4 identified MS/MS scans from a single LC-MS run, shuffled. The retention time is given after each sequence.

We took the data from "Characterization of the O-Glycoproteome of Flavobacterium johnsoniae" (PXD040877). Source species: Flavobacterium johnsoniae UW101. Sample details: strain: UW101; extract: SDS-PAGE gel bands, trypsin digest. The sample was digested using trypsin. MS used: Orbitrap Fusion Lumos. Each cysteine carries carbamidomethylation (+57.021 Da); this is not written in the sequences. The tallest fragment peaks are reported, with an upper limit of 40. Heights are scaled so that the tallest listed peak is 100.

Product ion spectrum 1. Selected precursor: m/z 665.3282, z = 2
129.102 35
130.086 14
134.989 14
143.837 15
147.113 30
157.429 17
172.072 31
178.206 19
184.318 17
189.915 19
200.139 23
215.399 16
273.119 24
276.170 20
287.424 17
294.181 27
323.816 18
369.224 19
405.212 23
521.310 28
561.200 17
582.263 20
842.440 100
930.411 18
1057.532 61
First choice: NGTSQGTYVQFK
Est. probability: 0.99
Also possible: none
Ions assigned: 147.113: y1 | 294.181: y2 | 521.310: y4 | 842.440: y7 | 1057.532: y9 | 172.072: b2 | 273.119: b3 | 129.102: y1-H2O | 130.086: y1-NH3 | 276.170: y2-H2O | 405.212: y3-NH3
RT (min): 25.4

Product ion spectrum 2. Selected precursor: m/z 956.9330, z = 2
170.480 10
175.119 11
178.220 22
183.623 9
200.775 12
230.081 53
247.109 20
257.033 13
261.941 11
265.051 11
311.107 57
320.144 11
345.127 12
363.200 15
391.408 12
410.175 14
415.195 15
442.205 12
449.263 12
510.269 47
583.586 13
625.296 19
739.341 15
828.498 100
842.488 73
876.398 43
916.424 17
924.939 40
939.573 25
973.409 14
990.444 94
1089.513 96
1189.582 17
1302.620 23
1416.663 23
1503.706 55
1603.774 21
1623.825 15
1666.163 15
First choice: YM(ox)VSNNVVNHNDFTSR
Est. probability: 0.99
Also possible: none
Ions assigned: 175.119: y1 | 363.200: y3 | 510.269: y4 | 625.296: y5 | 739.341: y6 | 876.398: y7 | 990.444: y8 | 1089.513: y9 | 1302.620: y11 | 1416.663: y12 | 1503.706: y13 | 311.107: b2 | 410.175: b3 | 973.409: y8-NH3 | 247.109: b2-CH4SO | 924.939: precursor-CH4SO++ | 415.195: VSNN internal
RT (min): 25.7

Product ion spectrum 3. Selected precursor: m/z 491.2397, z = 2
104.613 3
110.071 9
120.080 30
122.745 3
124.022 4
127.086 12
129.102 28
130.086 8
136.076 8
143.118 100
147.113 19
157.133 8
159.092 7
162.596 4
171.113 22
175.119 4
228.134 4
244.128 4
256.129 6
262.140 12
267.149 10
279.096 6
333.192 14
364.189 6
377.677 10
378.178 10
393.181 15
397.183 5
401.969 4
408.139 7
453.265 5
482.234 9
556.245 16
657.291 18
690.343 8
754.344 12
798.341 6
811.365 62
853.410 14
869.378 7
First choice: GIGPTYMDK
Est. probability: 0.99
Also possible: none
Ions assigned: 147.113: y1 | 262.140: y2 | 393.181: y3 | 556.245: y4 | 657.291: y5 | 754.344: y6 | 377.677: y6++ | 811.365: y7 | 171.113: b2 | 228.134: b3 | 129.102: y1-H2O | 130.086: y1-NH3 | 244.128: y2-H2O | 397.183: y7-H2O++ | 143.118: a2 | 482.234: precursor-H2O++ | 256.129: GPT internal | 136.076: immonium Y
RT (min): 25.2

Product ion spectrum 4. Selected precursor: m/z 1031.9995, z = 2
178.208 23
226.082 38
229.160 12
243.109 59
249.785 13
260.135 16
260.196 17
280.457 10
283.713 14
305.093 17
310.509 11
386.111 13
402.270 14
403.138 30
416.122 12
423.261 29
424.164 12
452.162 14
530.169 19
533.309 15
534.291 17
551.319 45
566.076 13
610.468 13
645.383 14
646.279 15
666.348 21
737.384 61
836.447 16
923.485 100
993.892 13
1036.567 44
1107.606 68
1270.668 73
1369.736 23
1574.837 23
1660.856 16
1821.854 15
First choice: NQCSGFVYAISVADQYIK
Est. probability: 0.99
Also possible: none
Ions assigned: 260.196: y2 | 423.261: y3 | 551.319: y4 | 666.348: y5 | 737.384: y6 | 836.447: y7 | 923.485: y8 | 1036.567: y9 | 1107.606: y10 | 1270.668: y11 | 1369.736: y12 | 1660.856: y15 | 243.109: b2 | 403.138: b3 | 533.309: y4-H2O | 534.291: y4-NH3 | 226.082: b2-NH3 | 386.111: b3-NH3 | 530.169: b5-NH3 | 305.093: CSG internal | 452.162: CSGF internal
RT (min): 46.1